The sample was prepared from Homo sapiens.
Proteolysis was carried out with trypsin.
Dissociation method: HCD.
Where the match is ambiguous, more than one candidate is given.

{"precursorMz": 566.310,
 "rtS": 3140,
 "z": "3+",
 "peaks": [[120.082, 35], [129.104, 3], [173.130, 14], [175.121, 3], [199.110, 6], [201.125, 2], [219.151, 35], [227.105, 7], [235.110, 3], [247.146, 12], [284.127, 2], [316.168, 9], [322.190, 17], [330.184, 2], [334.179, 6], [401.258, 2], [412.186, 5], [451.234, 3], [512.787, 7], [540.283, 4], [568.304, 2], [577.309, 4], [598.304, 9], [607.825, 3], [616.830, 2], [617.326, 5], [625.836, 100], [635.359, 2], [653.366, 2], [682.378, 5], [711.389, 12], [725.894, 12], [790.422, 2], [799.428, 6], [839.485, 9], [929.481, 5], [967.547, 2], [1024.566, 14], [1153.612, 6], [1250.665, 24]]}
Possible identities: {"VFSIPEGQKLFEFR": "99%"}
Modifications: none | Formula: C81H121N19O21 | Calculated mass: 1695.8984 Da | Protein match: WD repeat domain phosphoinositide-interacting protein 2 (WIPI2, Q9Y4P8) | Neutral mass: 1695.908 Da | Order taken from the database: none
Fragment assignments:
Imm-F	120.08
int. SI-CO	173.13
y1	175.12
int. PE-CO	199.11
int. SI	201.13
a2	219.15
int. PE	227.11
int. FS	235.11
b2	247.15
int. PEG	284.13
b3-H2O	316.17
y2	322.19
b3	334.18
int. PEGQ	412.19
y3	451.23
y8^2	512.79
int. PEGQK	540.28
y9-H2O^2	568.30
y9^2	577.31
y4	598.30
y10-H2O^2	616.83
y10-NH3^2	617.33
y10^2	625.84
int. PEGQKL	653.37
y11^2	682.38
y5	711.39
y12^2	725.89
y13-H2O^2	790.42
y13^2	799.43
y6	839.49
y7	967.55
y8	1024.57
y9	1153.61
y10	1250.67